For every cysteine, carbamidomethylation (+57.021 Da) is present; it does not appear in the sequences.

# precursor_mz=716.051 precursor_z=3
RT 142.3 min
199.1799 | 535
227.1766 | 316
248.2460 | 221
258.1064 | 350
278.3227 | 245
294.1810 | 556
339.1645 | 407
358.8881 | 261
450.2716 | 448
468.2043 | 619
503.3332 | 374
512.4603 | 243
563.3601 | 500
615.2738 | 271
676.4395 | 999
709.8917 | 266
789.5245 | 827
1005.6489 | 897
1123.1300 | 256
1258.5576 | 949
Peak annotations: 294.1810 (y(2) +FK), 450.2716 (y(4) +GV), 563.3601 (y(5) +I), 676.4395 (y(6) +I), 789.5245 (y(7) +I), 709.8917 (y(13)++), 339.1645 (b(3) +(-17.03)-QVQ), 468.2043 (b(4) +E), 615.2738 (b(5) +F), 1258.5576 (b(11)), 199.1799 (int(II-CO)), 227.1766 (int(II)), 258.1064 (int(QE))
Best match: (-17.03)-QVQEFLKDGDDVIIIGVFK 99%
Share of listed intensity explained: 74%
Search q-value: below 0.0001
Protein match: Protein disulfide-isomerase A4 (PDIA4, P13667)
Protein positions: 295-313

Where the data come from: Organism: Homo sapiens. Sample details: material: retinal pigment epithelium, organelle-enriched fraction; clinical group: early AMD (Minnesota Grading System stage 2). The sample was digested using trypsin. Instrument | Orbitrap Fusion Lumos.